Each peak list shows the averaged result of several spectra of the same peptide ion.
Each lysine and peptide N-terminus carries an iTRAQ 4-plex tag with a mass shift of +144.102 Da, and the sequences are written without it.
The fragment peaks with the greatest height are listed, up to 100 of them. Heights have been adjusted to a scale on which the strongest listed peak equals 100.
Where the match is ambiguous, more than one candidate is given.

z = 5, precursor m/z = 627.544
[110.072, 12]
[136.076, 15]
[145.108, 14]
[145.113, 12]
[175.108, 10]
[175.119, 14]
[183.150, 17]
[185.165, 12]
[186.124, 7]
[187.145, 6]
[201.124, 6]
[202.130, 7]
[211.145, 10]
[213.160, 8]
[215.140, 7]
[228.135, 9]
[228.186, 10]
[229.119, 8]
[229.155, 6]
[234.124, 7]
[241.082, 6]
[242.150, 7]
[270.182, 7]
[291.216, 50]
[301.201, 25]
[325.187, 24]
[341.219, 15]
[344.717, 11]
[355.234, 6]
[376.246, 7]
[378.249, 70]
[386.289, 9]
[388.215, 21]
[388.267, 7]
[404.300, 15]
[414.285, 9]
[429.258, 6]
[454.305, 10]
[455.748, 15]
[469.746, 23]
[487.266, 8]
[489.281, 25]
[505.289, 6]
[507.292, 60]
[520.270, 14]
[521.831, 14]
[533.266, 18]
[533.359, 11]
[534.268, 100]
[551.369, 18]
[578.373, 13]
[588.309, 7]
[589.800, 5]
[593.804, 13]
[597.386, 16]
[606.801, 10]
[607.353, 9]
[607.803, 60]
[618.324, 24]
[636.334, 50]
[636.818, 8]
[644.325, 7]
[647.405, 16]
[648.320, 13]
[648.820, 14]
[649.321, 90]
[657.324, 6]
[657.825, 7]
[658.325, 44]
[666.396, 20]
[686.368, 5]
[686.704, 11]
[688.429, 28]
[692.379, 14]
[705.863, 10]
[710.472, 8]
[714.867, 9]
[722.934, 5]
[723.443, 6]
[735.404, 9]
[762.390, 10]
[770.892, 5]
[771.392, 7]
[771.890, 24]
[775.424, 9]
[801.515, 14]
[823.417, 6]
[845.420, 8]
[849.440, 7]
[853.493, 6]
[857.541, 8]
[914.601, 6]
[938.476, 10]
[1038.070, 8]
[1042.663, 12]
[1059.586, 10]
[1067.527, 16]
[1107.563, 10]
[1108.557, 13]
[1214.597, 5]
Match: DKNEYEFTLNFLKPINVEESK (99%)
Calculated mass: 3132.6830 Da
Order not fixed by the main ion series: D1-E4, P14-I15
Peaks accounted for:
136.076	immonium Y
145.108	intact tag
183.150	int(PI-CO)
187.145	int(TL-CO)
201.124	int(VE-CO)
211.145	int(PI)
215.140	int(TL)
228.135	int(LN)
229.119	int(VE)
291.216	y1
325.187	int(PIN)
378.249	y2
386.289	int(LK)
388.215	b4++
469.746	b5++
489.281	y3-H2O
507.292	y3
533.359	int(FLK)
534.268	b6++
597.386	int(KPIN)
607.803	b7++
618.324	y4-H2O
636.334	y4
647.405	int(NFLK)
649.321	b8-H2O++
658.325	b8++
666.396	y9++
692.379	b13+++
705.863	b9-H2O++
714.867	b9++
722.934	y10++
723.443	y10++ isotope
735.404	y5
771.890	b10++
775.424	b4
845.420	b11++
849.440	y6
853.493	y12++
938.476	b5
1038.070	b13++
1059.586	y8
1067.527	b6
1214.597	b7

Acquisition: Sample organism: Plasmodium falciparum. Fragmentation type: HCD.